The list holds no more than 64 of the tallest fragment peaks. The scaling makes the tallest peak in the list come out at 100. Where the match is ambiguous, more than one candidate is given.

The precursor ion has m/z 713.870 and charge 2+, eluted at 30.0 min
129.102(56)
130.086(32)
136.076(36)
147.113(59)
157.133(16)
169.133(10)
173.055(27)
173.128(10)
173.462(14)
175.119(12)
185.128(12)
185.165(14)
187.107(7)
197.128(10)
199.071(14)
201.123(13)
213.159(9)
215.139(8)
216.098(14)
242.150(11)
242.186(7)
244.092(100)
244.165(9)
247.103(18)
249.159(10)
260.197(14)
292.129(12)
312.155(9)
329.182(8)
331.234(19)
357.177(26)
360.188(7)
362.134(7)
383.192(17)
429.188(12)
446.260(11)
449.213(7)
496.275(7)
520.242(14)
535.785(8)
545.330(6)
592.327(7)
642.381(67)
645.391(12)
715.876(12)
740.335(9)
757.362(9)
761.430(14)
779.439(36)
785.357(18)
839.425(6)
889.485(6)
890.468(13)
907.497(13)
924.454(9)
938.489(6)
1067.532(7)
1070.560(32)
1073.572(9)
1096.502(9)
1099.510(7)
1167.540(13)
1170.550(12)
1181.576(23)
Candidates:
1) DGALYQHPVDAIK [99%]
Chemical formula: C64H99N17O20; Theoretical neutral mass: 1425.7252 Da; Explained intensity: 75%; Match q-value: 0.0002; Observed mass: 1425.725 Da
Peak annotations:
129.102(56) (y1-H2O)
130.086(32) (y1-NH3)
136.076(36) (immonium Y)
147.113(59) (y1)
157.133(16) (AL-CO internal)
169.133(10) (PV-CO internal)
173.055(27) (b2)
173.128(10) (unassigned)
173.462(14) (unassigned)
175.119(12) (unassigned)
185.128(12) (AL internal)
185.165(14) (unassigned)
187.107(7) (unassigned)
197.128(10) (PV internal)
199.071(14) (unassigned)
201.123(13) (unassigned)
213.159(9) (unassigned)
215.139(8) (unassigned)
216.098(14) (a3)
242.150(11) (GAL internal)
242.186(7) (y2-H2O)
244.092(100) (b3)
244.165(9) (unassigned)
247.103(18) (unassigned)
249.159(10) (unassigned)
260.197(14) (y2)
292.129(12) (YQ internal)
312.155(9) (PVD internal)
329.182(8) (a4)
331.234(19) (y3)
357.177(26) (b4)
360.188(7) (unassigned)
362.134(7) (unassigned)
383.192(17) (PVDA internal)
429.188(12) (YQH internal)
446.260(11) (y4)
449.213(7) (HPVD internal)
496.275(7) (PVDAI internal)
520.242(14) (b5)
535.785(8) (y9^2+)
545.330(6) (y5)
592.327(7) (y10^2+)
642.381(67) (y6)
645.391(12) (unassigned)
715.876(12) (unassigned)
740.335(9) (unassigned)
757.362(9) (a7)
761.430(14) (y7-H2O)
779.439(36) (y7)
785.357(18) (b7)
839.425(6) (unassigned)
889.485(6) (y8-H2O)
890.468(13) (y8-NH3)
907.497(13) (y8)
924.454(9) (unassigned)
938.489(6) (unassigned)
1067.532(7) (unassigned)
1070.560(32) (y9)
1073.572(9) (unassigned)
1096.502(9) (b10)
1099.510(7) (unassigned)
1167.540(13) (b11)
1170.550(12) (unassigned)
1181.576(23) (unassigned)

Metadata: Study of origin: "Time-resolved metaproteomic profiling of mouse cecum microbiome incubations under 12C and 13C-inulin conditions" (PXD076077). Proteins were digested with trypsin. The instrument in this experiment was Orbitrap Fusion; ions were fragmented by HCD.